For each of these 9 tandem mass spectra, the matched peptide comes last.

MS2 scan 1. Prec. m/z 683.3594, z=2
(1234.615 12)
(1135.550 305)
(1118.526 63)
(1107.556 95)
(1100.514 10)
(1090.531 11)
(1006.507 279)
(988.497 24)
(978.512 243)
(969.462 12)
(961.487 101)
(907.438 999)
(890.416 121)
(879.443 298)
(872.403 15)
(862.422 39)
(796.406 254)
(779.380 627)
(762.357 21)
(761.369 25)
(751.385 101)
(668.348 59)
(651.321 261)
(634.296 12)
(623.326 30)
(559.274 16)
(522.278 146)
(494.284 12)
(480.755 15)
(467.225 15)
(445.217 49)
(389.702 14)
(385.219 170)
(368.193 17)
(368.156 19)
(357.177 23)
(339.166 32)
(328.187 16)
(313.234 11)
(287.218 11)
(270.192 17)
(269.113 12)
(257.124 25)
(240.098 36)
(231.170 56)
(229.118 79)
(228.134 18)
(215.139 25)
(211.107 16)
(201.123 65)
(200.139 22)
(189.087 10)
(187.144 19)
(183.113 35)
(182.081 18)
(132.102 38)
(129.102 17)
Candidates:
1. RLDHEQQVEVL (prob. 0.99)
PTMs: none
Share of listed intensity explained: 85%
Bond coverage: 9 of 10
Protein's organism: Caenorhabditis elegans
Assigned peaks: b7 = 907.438, b6 = 779.380, b9 = 1135.550, a7 = 879.443, b8 = 1006.507, b5 = 651.321, a8 = 978.512, b3 = 385.219, b4 = 522.278, b7-NH3 = 890.416, a6 = 751.385, a9 = 1107.556, int LD = 229.118, int LD-CO = 201.123, b9-NH3 = 1118.526, y2 = 231.170, b7-H2O++ = 445.217, y1 = 132.102, int QVE-H2O = 339.166, a5 = 623.326, int QQ = 257.124, b6-H2O = 761.369, b8-H2O = 988.497, int QVE = 357.177, int QV-CO = 200.139, b6-NH3 = 762.357, int QV = 228.134, b2 = 270.192, b3-NH3 = 368.193, b9-H2O++ = 559.274, int VEV = 328.187, b10 = 1234.615, a4 = 494.284, b5-NH3 = 634.296

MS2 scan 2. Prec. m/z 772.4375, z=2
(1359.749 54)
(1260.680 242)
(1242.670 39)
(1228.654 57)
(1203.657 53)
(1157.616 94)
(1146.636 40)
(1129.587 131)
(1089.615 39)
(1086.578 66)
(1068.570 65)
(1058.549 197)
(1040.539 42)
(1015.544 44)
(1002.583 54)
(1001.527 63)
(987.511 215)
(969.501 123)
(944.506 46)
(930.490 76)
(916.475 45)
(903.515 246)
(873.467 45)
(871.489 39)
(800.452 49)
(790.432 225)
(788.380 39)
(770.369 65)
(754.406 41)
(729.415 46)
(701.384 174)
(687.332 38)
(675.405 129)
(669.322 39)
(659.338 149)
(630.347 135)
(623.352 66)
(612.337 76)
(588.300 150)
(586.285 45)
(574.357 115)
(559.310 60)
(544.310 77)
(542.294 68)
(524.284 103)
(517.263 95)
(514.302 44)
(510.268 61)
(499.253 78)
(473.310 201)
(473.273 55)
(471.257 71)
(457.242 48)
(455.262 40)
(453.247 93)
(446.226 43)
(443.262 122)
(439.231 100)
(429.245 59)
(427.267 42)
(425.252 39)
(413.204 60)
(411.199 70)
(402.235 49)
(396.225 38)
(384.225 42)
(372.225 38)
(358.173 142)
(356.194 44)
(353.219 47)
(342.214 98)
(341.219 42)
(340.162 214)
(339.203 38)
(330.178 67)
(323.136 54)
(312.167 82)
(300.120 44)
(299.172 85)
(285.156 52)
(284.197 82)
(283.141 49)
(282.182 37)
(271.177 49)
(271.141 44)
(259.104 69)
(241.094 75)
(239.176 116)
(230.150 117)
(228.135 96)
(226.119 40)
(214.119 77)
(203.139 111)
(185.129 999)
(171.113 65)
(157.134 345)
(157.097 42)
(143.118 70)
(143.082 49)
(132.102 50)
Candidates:
1. IAVGGGSVIDTTKAAAL (prob. 0.99)
PTMs: none
Share of listed intensity explained: 45%
Bond coverage: 13 of 16
Protein's organism: Caenorhabditis elegans
Assigned peaks: b2 = 185.129, a2 = 157.134, y9 = 903.515, y14 = 1260.680, y8 = 790.432, y5 = 473.310, y7 = 675.405, y6 = 574.357, y2 = 203.139, b7-H2O = 524.284, int KAAA = 342.214, int AVG = 228.135, b3 = 284.197, int VGG = 214.119, int GGGS = 259.104, b7 = 542.294, b8-H2O = 623.352, y10 = 1002.583, y15 = 1359.749, y13 = 1203.657, int AVGG = 285.156, y1 = 132.102, int TTKA = 402.235, int KAA = 271.177, a7 = 514.302, int VGGG = 271.141, int DTTK = 446.226, b4 = 341.219, a6 = 427.267, b6 = 455.262, y12 = 1146.636, y11 = 1089.615, y14-H2O = 1242.670, int TKAA = 372.225

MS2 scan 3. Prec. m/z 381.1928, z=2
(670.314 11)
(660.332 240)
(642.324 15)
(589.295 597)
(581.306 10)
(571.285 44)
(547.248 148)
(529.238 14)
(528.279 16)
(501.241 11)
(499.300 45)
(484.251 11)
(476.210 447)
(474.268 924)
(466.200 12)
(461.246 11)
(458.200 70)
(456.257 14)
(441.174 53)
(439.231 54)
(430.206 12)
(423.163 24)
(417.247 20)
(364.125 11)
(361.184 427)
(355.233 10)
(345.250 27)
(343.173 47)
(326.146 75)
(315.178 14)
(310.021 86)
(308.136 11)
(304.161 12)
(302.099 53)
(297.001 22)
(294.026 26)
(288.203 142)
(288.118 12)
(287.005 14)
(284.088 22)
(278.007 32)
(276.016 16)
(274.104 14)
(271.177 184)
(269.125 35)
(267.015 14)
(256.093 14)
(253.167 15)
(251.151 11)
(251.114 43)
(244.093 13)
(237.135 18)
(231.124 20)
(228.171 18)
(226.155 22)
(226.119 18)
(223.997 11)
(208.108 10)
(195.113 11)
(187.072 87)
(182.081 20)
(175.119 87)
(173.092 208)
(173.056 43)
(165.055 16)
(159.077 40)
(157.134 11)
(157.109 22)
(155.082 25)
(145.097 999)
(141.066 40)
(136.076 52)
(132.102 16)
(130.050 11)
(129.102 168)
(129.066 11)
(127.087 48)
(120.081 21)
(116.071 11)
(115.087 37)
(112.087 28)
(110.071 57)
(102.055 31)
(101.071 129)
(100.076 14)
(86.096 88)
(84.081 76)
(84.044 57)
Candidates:
1. TADGERL (prob. 0.99)
PTMs: none
Share of listed intensity explained: 59%
Bond coverage: 6 of 6
Protein's organism: Caenorhabditis elegans
Assigned peaks: a2 = 145.097, y4 = 474.268, y5 = 589.295, y6 = 660.332, b2 = 173.092, y2-NH3 = 271.177, y2 = 288.203, imm L/I = 86.096, int AD = 187.072, int DGER = 458.200, imm E-H2O = 84.044, int DGE = 302.099, int GER = 343.173, y5-H2O = 571.285, int DG = 173.056, int AD-CO = 159.077, imm E = 102.055, imm R-NH3 = 112.087, b2-H2O = 155.082, int DGE-H2O = 284.088, y3 = 417.247, y1 = 132.102, y6-H2O = 642.324, y4-H2O = 456.257, int ADG = 244.093, b3 = 288.118

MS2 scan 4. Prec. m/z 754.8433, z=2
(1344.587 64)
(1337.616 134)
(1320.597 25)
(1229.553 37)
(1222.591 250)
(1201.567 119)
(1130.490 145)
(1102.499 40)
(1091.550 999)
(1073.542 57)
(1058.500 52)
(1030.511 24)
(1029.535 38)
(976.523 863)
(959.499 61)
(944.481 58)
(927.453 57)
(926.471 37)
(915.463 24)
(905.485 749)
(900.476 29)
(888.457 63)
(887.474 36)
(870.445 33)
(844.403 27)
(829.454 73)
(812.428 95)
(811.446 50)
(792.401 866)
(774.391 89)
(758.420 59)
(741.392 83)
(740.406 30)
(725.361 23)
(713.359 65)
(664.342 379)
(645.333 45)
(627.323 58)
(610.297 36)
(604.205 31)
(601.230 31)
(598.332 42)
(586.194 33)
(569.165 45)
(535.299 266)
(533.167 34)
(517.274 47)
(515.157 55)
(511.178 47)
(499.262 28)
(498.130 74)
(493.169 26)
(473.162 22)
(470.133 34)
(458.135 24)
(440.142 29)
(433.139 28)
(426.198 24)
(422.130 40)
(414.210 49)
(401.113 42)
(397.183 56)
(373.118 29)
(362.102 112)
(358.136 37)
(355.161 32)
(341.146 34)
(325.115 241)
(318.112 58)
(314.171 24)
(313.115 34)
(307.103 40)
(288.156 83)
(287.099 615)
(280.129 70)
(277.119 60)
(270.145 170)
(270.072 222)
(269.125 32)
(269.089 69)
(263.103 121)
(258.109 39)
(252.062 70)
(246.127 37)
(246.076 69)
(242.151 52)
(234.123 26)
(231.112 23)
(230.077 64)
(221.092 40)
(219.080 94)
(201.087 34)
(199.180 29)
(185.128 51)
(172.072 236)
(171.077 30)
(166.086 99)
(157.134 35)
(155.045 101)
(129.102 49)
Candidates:
1. GNDMDALQERVNF (prob. 0.99)
PTMs: none
Share of listed intensity explained: 72%
Bond coverage: 11 of 12
Protein's organism: Caenorhabditis elegans
Assigned peaks: y9 = 1091.550, y6 = 792.401, y8 = 976.523, y7 = 905.485, b3 = 287.099, y5 = 664.342, y4 = 535.299, y10 = 1222.591, b2 = 172.072, b3-NH3 = 270.072, b10 = 1130.490, y11 = 1337.616, y2-NH3 = 263.103, a11 = 1201.567, int DMD = 362.102, b2-NH3 = 155.045, y1 = 166.086, y6-H2O = 774.391, y2 = 280.129, b3-H2O = 269.089, int ND = 230.077, y7-NH3 = 888.457, y8-NH3 = 959.499, int MDA = 318.112, y9-H2O = 1073.542, b5-H2O = 515.157, int LQ = 242.151, int AL = 185.128, int QER = 414.210, b4-NH3 = 401.113, a10 = 1102.499, int QE = 258.109, b11 = 1229.553, y7-H2O = 887.474, int AL-CO = 157.134, b5 = 533.167, b6-H2O = 586.194, b6 = 604.205, int DMDA = 433.139, int ERVN = 499.262, y11-NH3 = 1320.597

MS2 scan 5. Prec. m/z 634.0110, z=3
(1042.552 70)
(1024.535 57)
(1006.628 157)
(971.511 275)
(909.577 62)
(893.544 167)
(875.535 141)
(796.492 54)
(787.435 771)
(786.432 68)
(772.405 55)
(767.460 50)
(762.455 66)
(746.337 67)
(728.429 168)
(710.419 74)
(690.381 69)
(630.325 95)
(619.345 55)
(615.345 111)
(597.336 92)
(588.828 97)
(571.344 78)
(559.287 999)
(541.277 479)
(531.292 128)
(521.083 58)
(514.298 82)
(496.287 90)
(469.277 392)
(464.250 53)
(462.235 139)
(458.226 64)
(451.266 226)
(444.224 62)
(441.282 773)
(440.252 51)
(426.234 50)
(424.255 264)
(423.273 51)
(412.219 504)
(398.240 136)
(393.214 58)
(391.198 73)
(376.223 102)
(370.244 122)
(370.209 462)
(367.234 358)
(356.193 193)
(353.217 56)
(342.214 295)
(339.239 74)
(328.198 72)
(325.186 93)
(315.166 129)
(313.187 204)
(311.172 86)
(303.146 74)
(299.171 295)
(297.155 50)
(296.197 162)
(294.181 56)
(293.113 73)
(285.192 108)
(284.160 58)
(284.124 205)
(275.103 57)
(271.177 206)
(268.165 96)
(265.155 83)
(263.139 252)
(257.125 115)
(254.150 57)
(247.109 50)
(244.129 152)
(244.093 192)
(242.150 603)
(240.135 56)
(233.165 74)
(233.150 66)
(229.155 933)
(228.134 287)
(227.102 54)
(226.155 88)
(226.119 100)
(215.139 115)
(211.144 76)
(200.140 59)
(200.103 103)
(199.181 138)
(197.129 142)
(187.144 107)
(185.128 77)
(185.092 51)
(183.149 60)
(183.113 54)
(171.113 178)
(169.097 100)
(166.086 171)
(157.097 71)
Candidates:
1. ANKTVTLAGDAAPADKFPL (prob. 0.99)
PTMs: none
Share of listed intensity explained: 40%
Bond coverage: 10 of 18
Protein's organism: Caenorhabditis elegans
Assigned peaks: int PADKF = 559.287, y2 = 229.155, y7 = 787.435, int LAG = 242.150, int PADK = 412.219, b6-H2O++ = 299.171, b10 = 971.511, int PAD = 284.124, int AGD = 244.093, b7 = 728.429, int ADKF = 462.235, int ADK = 315.166, b6 = 615.345, y3 = 376.223, b6-H2O = 597.336, b5-H2O = 496.287, int AAPA = 311.172, b5 = 514.298, y2-H2O = 211.144, b7-H2O = 710.419, int DKF = 391.198, b11 = 1042.552, y6 = 690.381, b11-H2O = 1024.535, int AAP = 240.135, y5 = 619.345, b3-NH3 = 297.155

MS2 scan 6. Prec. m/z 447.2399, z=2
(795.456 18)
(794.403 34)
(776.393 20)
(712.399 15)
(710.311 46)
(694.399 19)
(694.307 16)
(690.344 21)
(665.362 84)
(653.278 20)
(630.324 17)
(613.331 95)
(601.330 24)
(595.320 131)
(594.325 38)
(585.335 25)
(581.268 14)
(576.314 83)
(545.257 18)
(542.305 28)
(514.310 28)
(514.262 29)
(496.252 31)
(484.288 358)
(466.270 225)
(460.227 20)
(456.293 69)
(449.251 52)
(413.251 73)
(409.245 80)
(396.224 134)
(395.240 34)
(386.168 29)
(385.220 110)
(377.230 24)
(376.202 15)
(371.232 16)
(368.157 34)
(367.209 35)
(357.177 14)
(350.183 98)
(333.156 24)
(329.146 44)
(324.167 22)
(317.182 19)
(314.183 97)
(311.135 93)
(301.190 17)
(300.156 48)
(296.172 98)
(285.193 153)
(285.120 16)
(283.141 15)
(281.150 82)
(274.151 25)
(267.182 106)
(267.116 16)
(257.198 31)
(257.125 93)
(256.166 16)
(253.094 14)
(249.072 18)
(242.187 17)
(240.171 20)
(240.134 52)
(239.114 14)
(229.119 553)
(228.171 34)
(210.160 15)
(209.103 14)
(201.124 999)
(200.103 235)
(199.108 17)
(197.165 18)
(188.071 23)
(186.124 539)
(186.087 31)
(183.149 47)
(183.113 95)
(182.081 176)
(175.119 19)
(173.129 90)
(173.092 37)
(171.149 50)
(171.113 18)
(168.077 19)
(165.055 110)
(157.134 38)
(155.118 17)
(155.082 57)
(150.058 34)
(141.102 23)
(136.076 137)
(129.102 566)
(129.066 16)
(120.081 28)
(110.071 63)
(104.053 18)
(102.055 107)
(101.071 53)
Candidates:
1. VEAQGKVY (prob. 0.99)
PTMs: none
Share of listed intensity explained: 47%
Bond coverage: 7 of 7
Protein's organism: Caenorhabditis elegans
Assigned peaks: a2 = 201.124, b2 = 229.119, y4 = 466.270, y1 = 182.081, int GKV = 285.193, imm Y = 136.076, b6-H2O = 595.320, int AQGK = 385.220, imm E = 102.055, int QGK = 314.183, b6 = 613.331, int AQG = 257.125, int EAQ-H2O = 311.135, y6 = 665.362, y2 = 281.150, y3 = 409.245, int QGKV = 413.251, imm Q = 101.071, b3 = 300.156, int EAQ = 329.146, y5 = 594.325, y7 = 794.403, int EAQG = 386.168, a6 = 585.335, y7-H2O = 776.393, b7 = 712.399

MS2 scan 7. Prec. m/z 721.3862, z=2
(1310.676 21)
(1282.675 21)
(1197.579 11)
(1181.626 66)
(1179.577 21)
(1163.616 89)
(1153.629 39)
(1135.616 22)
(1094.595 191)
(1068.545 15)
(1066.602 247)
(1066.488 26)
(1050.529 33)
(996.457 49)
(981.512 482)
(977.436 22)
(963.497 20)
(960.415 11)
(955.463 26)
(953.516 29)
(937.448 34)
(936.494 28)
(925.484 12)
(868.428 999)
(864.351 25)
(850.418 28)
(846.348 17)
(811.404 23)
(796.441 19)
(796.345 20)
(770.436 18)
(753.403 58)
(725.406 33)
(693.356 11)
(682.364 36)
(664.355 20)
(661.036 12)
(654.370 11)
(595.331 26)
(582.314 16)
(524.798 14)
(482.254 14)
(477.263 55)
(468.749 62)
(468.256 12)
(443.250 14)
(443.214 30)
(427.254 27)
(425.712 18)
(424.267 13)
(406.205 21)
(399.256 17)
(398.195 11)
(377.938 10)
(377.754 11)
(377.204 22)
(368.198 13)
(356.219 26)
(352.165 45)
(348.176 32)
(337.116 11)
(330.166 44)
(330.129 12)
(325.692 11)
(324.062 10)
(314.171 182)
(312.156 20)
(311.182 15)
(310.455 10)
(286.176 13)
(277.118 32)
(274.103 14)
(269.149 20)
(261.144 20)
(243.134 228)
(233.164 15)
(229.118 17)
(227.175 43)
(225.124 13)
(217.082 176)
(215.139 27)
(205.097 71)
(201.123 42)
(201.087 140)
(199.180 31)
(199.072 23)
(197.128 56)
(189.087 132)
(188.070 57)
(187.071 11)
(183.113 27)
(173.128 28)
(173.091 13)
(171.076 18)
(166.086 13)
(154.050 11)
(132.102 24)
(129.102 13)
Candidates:
1. GPRLGGGSADLLSEL (prob. 0.99)
PTMs: none
Share of listed intensity explained: 69%
Bond coverage: 10 of 14
Protein's organism: Caenorhabditis elegans
Assigned peaks: b10 = 868.428, b11 = 981.512, a12 = 1066.602, y2-H2O = 243.134, b12 = 1094.595, int SE = 217.082, int SE-CO = 189.087, b13-H2O = 1163.616, b13 = 1181.626, b9 = 753.403, y3-H2O = 330.166, int LL = 227.175, int LS = 201.123, a13 = 1153.629, b8 = 682.364, a9 = 725.406, y3 = 348.176, int LL-CO = 199.180, a11 = 953.516, b10-H2O = 850.418, int LS-CO = 173.128, int LS-H2O = 183.113, b7 = 595.331, y1 = 132.102, int SE-H2O = 199.072, b9++ = 377.204, b14 = 1310.676, a14 = 1282.675, b8-H2O = 664.355, b11-H2O = 963.497, y2 = 261.144, b10-H2O++ = 425.712, int DL = 229.118, b13-H2O++ = 582.314, b3 = 311.182, int SAD = 274.103, y4-H2O = 443.250, b11-H2O++ = 482.254, b4 = 424.267, b9-H2O++ = 368.198, a8 = 654.370, int AD = 187.071

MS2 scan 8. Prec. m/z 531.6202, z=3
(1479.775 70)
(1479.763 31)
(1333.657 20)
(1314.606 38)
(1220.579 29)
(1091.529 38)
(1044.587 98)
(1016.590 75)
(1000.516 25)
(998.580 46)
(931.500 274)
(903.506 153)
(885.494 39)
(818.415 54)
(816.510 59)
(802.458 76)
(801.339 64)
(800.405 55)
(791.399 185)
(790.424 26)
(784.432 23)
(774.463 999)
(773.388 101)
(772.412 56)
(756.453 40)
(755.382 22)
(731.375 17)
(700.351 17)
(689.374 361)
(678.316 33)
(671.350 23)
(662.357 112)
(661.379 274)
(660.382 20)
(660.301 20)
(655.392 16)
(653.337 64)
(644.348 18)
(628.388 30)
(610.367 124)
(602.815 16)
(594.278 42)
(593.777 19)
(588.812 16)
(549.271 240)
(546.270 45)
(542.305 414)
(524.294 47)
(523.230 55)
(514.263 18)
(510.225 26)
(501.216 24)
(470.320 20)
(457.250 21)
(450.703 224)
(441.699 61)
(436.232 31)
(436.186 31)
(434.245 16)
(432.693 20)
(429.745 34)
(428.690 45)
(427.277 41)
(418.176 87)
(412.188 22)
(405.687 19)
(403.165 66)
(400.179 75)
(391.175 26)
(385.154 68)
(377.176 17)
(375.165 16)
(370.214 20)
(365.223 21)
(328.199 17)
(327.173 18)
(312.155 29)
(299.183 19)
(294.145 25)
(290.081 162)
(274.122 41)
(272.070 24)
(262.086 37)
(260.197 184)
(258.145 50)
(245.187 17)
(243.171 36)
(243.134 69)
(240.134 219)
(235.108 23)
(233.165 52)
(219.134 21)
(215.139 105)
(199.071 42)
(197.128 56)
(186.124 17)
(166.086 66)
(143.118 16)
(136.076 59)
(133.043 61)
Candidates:
1. AARKDFIEIC(+57.02)EKL (prob. 0.99)
PTMs: carbamidomethylation on C10
Share of listed intensity explained: 56%
Bond coverage: 10 of 12
Assigned peaks: a7 = 774.463, b5 = 542.305, b6 = 689.374, a6 = 661.379, b8 = 931.500, y4 = 549.271, y6 = 791.399, y2 = 260.197, a8 = 903.506, y5 = 662.357, y6-H2O = 773.388, b9 = 1044.587, int C(+57.02)EK = 418.176, b7 = 802.458, a9 = 1016.590, int EIC(+57.02)-H2O = 385.154, int EIC(+57.02) = 403.165, imm C(cam) = 133.043, b5-H2O = 524.294, b4 = 427.277, y2-NH3 = 243.171, b8-H2O++ = 457.250, b11 = 1333.657, b3 = 299.183, y5-H2O = 644.348, b12++ = 731.375, b10++ = 602.815

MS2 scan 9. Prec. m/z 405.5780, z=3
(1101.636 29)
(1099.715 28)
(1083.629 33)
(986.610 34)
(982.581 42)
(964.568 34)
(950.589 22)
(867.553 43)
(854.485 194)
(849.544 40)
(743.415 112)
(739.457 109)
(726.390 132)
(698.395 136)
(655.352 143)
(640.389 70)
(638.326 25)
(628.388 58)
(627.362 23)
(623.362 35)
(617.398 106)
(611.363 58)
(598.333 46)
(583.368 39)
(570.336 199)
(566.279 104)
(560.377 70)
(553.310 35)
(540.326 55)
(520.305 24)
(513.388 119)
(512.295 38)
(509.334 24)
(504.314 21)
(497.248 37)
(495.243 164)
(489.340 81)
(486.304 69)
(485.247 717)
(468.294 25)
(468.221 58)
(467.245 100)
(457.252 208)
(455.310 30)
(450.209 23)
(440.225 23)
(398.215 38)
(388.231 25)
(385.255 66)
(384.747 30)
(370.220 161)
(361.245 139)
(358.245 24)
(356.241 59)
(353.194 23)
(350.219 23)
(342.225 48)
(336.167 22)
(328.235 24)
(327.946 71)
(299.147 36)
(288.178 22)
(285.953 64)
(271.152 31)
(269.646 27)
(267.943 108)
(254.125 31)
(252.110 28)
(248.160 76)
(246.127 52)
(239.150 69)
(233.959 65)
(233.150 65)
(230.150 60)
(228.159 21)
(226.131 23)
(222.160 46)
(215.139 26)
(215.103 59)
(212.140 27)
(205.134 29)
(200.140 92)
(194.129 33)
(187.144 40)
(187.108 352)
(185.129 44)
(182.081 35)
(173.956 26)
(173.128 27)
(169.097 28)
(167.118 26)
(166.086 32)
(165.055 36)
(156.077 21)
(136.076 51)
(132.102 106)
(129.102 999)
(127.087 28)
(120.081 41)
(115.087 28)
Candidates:
1. DVRNLGAKKTL (prob. 0.99)
PTMs: none
Share of listed intensity explained: 43%
Bond coverage: 8 of 10
Protein's organism: Caenorhabditis elegans
Assigned peaks: b4 = 485.247, a2 = 187.108, a4 = 457.252, a5 = 570.336, b8 = 854.485, int VRN = 370.220, b6 = 655.352, y3 = 361.245, a7 = 698.395, b7 = 726.390, y6 = 617.398, y1 = 132.102, y4 = 489.340, y5 = 560.377, int GAKK = 385.255, y2 = 233.150, b2 = 215.103, b4-NH3 = 468.221, b5 = 598.333, b9 = 982.581, b9-H2O = 964.568, b10 = 1083.629, y2-H2O = 215.139, b6-NH3 = 638.326, int AKK = 328.235, int KKT = 358.245, b3-H2O = 353.194, a6 = 627.362

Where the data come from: Species of origin: Caenorhabditis elegans. The study asks whether the disordered C-terminal domain of the synaptonemal complex protein SYP-4 carries phosphorylation sites that regulate meiotic crossovers in C. elegans. HA-tagged SYP-4 was immunoprecipitated from meiotic nuclei of synchronised young adults (three biological replicates; two trypsin-digested, one chymotrypsin-digested) and analysed for phosphosites. There are no treatment or genotype comparisons. Enzymatic digestion was performed using chymotrypsin.